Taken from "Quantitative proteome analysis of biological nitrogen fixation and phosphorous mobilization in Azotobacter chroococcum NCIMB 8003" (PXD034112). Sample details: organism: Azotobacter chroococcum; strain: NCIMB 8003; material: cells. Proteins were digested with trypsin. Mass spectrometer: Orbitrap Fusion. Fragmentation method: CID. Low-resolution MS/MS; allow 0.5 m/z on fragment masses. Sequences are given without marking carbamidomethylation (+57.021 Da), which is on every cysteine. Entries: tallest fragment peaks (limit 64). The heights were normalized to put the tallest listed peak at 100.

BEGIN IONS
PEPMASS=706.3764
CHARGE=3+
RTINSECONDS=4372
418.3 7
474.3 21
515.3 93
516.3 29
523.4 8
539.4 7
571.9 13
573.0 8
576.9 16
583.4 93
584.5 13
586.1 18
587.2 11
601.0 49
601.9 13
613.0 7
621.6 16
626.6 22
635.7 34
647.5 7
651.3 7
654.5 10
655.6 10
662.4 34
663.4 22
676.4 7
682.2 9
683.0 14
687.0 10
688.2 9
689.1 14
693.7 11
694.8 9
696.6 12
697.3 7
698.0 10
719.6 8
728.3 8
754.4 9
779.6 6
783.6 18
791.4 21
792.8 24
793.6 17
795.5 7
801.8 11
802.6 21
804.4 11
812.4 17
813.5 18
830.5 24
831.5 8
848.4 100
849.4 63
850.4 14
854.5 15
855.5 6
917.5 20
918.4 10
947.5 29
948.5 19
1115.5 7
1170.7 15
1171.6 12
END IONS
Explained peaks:
y3 +GWR 418.3
y4 +P 515.3
y5 +F 662.4
y6 +E 791.4
y7 +G 848.4
y8 +V 947.5
y8²⁺ 474.3
y11²⁺ +PGV 601.0
b6 754.4
b7 +Y 917.5
b10 +PGV 1170.7
b10²⁺ 586.1
b11²⁺ +V 635.7
b13²⁺ +GE 728.3
y7-H2O 830.5
b10-H2O²⁺ 576.9
b13-H2O²⁺ 719.6
y4 M+1 516.3
y7-H2O M+1 831.5
y7 M+1 849.4
b7 M+1 918.4
y8 M+1 948.5
b10 M+1 1171.6
Best candidate: LKYTFTYPGVVGEFPGWR, 99%
Chemical formula: C104H145N23O25; Monoisotopic mass: 2116.0782 Da; Mass error: +13.8 ppm; Bond coverage: 8 of 17; Observed mass: 2116.107 Da